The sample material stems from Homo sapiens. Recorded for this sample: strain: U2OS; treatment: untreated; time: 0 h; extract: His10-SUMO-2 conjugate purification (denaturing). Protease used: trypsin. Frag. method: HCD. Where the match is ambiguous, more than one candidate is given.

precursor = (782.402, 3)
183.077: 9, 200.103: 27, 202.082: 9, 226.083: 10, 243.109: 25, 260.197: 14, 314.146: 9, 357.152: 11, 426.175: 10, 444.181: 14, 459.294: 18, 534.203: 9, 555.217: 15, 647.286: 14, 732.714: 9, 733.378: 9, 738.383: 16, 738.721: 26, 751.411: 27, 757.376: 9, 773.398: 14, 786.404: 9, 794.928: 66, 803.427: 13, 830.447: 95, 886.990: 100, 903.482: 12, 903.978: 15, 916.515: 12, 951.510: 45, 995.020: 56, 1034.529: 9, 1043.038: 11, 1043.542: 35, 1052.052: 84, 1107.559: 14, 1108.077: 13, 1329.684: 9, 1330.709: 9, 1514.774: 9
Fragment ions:
| m/z | ion |
|---|---|
| 260.20 | y(2) |
| 459.29 | y(4) |
| 751.41 | y(13)^2 |
| 794.93 | y(14)^2 |
| 830.45 | y(15)^2 |
| 886.99 | y(16)^2 |
| 951.51 | y(17)^2 |
| 995.02 | y(18)^2 |
| 1052.05 | y(19)^2 |
| 243.11 | b(2) |
| 357.15 | b(3) |
| 444.18 | b(4) |
| 1043.04 | y(19)-H2O^2 |
| 1043.54 | y(19)-NH3^2 |
| 1107.56 | y(20)-NH3^2 |
| 226.08 | b(2)-NH3 |
| 426.18 | b(4)-H2O |
| 555.22 | b(5)-H2O |
| 200.10 | int. AQ |
| 202.08 | int. NS |
Peptide call: [+43.0058]-AQNSELASTANMLREQVAQLK
Probability: 90%
Modified residues: carbamylation on the N-terminus; Chemical formula: C96H165N31O35S; Monoisotopic mass: 2344.1805 Da; Intensity explained: 75%; Bond coverage: 9 of 20; Source protein: Transcription factor Jun (JUN, P05412); Protein positions: 289-309